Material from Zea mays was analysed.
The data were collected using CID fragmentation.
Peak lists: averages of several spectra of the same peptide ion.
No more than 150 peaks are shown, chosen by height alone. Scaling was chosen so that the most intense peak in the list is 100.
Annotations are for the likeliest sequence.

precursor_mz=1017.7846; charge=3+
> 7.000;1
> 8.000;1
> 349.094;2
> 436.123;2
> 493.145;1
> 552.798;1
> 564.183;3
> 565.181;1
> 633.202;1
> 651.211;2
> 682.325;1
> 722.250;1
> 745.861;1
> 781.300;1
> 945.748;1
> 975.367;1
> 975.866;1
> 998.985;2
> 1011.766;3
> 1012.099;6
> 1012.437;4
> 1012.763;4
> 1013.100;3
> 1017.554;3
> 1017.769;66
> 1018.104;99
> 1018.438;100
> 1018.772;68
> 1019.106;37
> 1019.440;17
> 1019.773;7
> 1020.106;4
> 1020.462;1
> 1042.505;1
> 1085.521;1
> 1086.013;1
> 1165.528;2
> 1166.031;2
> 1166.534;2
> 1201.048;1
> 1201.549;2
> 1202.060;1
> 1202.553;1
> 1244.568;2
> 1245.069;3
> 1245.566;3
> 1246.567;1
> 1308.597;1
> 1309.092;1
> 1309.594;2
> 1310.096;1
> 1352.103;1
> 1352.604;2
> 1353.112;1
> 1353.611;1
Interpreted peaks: y6 682.325; y13^2 745.861; y20^2 1085.521; y21^2 +C[+57.0215] 1165.528; y22^2 +A 1201.048; y23^2 +S 1244.568; y25^2 +GA 1308.597; y26^2 +S 1352.103; b3 +C[+57.0215]GM 349.094; b4 +S 436.123; b5 +G 493.145; b6 +A 564.183; b7 +S 651.211; b8 +A 722.250; b16^2 781.300; b19^2 +SWD 975.367; b7-18 633.202; precursor-18^3 1011.766; precursor^3 1017.769; b6 13C 565.181; b19^2 13C 975.866; precursor-18^3 13C 1012.099; precursor-18^3 13C2 1012.437; precursor-18^3 13C3 1012.763; precursor^3 13C 1018.104; precursor^3 13C2 1018.438; precursor^3 13C3 1018.772; y20^2 13C 1086.013; y21^2 13C 1166.031; y21^2 13C2 1166.534; y22^2 13C 1201.549; y22^2 13C2 1202.060; y22^2 13C3 1202.553; y23^2 13C 1245.069; y23^2 13C2 1245.566; y25^2 13C 1309.092; y25^2 13C2 1309.594; y25^2 13C3 1310.096; y26^2 13C 1352.604; y26^2 13C2 1353.112; y26^2 13C3 1353.611
Candidate sequences:
  C[+57.0215]GMSGASAC[+57.0215]SSPASHLSWDGIHLTEAAYK (0.90)
Modified residues: carbamidomethylation on C1 and carbamidomethylation on C9; Formula: C128H195N37O44S3